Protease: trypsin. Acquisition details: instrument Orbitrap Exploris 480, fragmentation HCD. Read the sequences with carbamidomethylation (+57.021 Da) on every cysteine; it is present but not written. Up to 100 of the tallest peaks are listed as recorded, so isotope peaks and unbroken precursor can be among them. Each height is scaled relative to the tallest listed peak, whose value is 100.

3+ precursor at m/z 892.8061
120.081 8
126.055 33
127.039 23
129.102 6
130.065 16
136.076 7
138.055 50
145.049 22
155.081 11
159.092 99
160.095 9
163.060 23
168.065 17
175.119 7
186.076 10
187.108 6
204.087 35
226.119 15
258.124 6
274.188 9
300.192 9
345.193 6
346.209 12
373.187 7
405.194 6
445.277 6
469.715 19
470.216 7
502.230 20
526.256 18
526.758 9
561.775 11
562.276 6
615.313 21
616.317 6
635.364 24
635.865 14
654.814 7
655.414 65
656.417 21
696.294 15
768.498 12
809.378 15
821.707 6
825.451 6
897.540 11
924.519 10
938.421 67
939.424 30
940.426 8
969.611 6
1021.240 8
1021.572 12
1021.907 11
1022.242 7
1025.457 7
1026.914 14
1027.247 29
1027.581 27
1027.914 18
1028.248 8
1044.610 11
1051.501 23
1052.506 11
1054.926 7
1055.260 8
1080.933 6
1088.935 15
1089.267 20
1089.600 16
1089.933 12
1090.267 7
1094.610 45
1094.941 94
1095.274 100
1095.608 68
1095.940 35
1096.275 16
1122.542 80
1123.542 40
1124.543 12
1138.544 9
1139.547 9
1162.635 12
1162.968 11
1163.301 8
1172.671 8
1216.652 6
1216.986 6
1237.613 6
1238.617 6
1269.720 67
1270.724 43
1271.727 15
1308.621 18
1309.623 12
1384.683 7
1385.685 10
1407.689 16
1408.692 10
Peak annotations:
- y3, 346.209
- y4, 445.277
- y6, 655.414
- y7, 768.498
- y8, 897.540
- y9, 1044.610
- y11, 1172.671
- y12, 1269.720
- y12^2, 635.364
- b7, 696.294
- b8, 809.378
- b8^2, 405.194
- b9, 938.421
- b9^2, 469.715
- b10, 1051.501
- b10^2, 526.256
- b11, 1122.542
- b11^2, 561.775
- b12, 1308.621
- b12^2, 654.814
- b13, 1407.689
- y1-H2O, 129.102
- internal PG, 155.081
- internal PGA, 226.119
- internal AW, 258.124
- internal PGAF, 373.187
- internal PGAFE, 502.230
- internal PGAFEI, 615.313
- F immonium, 120.081
- W immonium, 159.092
- W immonium M+1, 160.095
- b9^2 M+1, 470.216
- b10^2 M+1, 526.758
- b11^2 M+1, 562.276
- internal PGAFEI M+1, 616.317
- y12^2 M+1, 635.865
- y6 M+1, 656.417
- b9 M+1, 939.424
- b9 M+2, 940.426
- b10 M+1, 1052.506
- b11 M+1, 1123.542
- b11 M+2, 1124.543
- y12 M+1, 1270.724
- y12 M+2, 1271.727
- b12 M+1, 1309.623
- b13 M+1, 1408.692
Putative IDs:
* HGVAESDIEIAWVPGAFEIPLVAQK 0.99
Modified residues: none | Backbone bonds with an ion: 14 of 24 | Measured neutral mass: 2675.396 Da | Order not fixed by the main ion series: H1-D7, G15-A16, P20-L21, A23-K25